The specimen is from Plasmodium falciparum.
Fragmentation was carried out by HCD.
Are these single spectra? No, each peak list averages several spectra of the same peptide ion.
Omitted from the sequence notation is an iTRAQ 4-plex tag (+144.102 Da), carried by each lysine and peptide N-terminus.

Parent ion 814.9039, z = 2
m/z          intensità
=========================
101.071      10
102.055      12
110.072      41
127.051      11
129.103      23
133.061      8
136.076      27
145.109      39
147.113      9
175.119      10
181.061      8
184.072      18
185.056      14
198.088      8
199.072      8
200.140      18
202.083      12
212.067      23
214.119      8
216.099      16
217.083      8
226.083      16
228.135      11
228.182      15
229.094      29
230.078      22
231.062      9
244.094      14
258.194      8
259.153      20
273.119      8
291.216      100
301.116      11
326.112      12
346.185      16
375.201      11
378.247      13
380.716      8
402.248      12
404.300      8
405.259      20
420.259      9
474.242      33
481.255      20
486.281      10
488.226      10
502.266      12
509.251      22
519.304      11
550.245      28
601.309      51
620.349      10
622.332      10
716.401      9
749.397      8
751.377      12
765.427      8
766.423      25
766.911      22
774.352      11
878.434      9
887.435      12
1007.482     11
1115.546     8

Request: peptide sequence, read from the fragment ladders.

For the precursor at m/z 814.9039 in charge state 2+, the neutral mass is 1627.793 Da.

The y ions, taken from the C-terminus, build up from water plus a proton (19.018):
y1 291.216: +272.198 = K(+144.10)
y2 405.259: +114.043 = N
y3 519.304: +114.045 = N
y4 620.349: +101.045 = T
y5 749.397: +129.048 = E
y6 878.434: +129.037 = E
y7 1007.482: +129.048 = E
Remainder from the last y ion to MH+: 621.32 = a gap, not read here

Start at 1.007 (a proton) and follow the b series from the N-terminus:
b2 346.185: +345.178 = tentatively N + S, after taking off the terminal +144.10, order unknown
b3 509.251: +163.066 = Y
b4 622.332: +113.081 = L/I
b5 751.377: +129.045 = E

Reading, N- to C-terminus: {345.178}YLEEETNNK (unresolved stretches are given as masses). Each L may be isoleucine.

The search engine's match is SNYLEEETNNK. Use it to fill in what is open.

Gap 345.178 -> (+144.10)-SN (345.177)
Total: 1627.793 Da calculated, 1627.793 Da from the precursor.

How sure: 99%
Explained peaks:
102.055 → imm E
136.076 → imm Y
145.109 → intact tag
291.216 → y1
346.185 → b2
375.201 → y5^2+
405.259 → y2
481.255 → a3
509.251 → b3
519.304 → y3
620.349 → y4
622.332 → b4
749.397 → y5
751.377 → b5
878.434 → y6
1007.482 → y7